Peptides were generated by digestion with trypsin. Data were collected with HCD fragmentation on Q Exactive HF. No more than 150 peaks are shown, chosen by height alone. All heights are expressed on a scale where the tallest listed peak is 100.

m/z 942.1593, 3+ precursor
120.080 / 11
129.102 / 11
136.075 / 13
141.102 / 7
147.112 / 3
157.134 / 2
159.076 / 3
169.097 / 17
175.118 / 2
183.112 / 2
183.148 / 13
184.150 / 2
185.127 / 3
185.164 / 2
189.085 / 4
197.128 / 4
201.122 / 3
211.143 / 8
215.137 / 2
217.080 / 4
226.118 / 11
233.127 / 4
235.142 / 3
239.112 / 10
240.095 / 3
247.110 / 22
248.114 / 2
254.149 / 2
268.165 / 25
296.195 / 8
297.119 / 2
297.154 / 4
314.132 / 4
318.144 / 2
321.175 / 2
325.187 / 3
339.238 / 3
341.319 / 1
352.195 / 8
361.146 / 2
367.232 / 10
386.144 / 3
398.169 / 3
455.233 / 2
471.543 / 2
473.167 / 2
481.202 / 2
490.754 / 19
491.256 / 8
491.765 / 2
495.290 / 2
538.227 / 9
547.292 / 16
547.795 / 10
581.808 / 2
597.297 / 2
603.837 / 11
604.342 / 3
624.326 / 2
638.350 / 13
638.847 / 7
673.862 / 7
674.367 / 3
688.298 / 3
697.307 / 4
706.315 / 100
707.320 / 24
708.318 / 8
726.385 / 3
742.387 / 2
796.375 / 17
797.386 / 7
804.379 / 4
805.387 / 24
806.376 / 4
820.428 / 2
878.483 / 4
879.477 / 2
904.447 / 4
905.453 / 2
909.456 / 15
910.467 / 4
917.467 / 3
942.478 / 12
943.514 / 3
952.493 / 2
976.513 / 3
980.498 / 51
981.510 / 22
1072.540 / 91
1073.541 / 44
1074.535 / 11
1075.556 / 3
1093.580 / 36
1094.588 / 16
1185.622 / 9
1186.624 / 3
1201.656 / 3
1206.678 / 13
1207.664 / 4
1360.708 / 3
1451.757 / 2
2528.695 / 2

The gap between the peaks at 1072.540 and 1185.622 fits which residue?
A residue mass of 113.084, that of leucine or isoleucine (L/I), matches the observed gap of 113.082.

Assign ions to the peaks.
- 147.112: y1 +K
- 321.175: y3 +SS
- 481.202: y4 +C(cam)
- 538.227: y5 +G
- 706.315: y7 +PA
- 805.387: y8 +V
- 904.447: y9 +V
- 1072.540: y11 +PA
- 1185.622: y12 +L
- 239.112: b2 +TH
- 352.195: b3 +L
- 697.307: b6 +SEE
- 796.375: b7 +V
- 909.456: b8 +L
- 455.233: b8++
- 980.498: b9 +A
- 490.754: b9++
- 1093.580: b10 +L
- 547.292: b10++
- 1206.678: b11 +L
- 603.837: b11++
- 1451.757: b14 +SAS
- 726.385: b14++
- 820.428: b16++ +ST
- 129.102: y1-H2O
- 688.298: y7-H2O
- 638.350: b12-H2O++
- 673.862: b13-H2O++
- 141.102: PA-CO internal
- 157.134: LA-CO internal
- 159.076: SA internal
- 169.097: PA internal
- 183.112: LS-H2O internal
- 183.148: LP-CO internal
- 185.127: LA internal
- 189.085: ST internal
- 197.128: VP internal
- 201.122: LS internal
- 211.143: LP internal
- 215.137: TL internal
- 217.080: SE internal
- 226.118: PAG internal
- 268.165: PAV internal
- 296.195: VVP internal
- 325.187: VPAG internal
- 367.232: PAVV internal
- 386.144: PAGC(cam) internal
- 184.150: LP-CO internal iso1
- 491.256: b9++ iso1
- 547.795: b10++ iso1
- 604.342: b11++ iso1
- 638.847: b12-H2O++ iso1
- 674.367: b13-H2O++ iso1
- 707.320: y7 iso1
- 708.318: y7 iso2
- 797.386: b7 iso1
- 905.453: y9 iso1
- 910.467: b8 iso1
- 981.510: b9 iso1
- 1073.541: y11 iso1
- 1074.535: y11 iso2
- 1094.588: b10 iso1
- 1186.624: y12 iso1

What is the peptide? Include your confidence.
  THLSEEVLALLSASSTLPAVVPAGC(cam)SSK - secure

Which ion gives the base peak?
Ion y7 is the peak at m/z 706.315: the last 7 residues (PAGCSSK), charge 1+.

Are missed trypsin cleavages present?
It has none.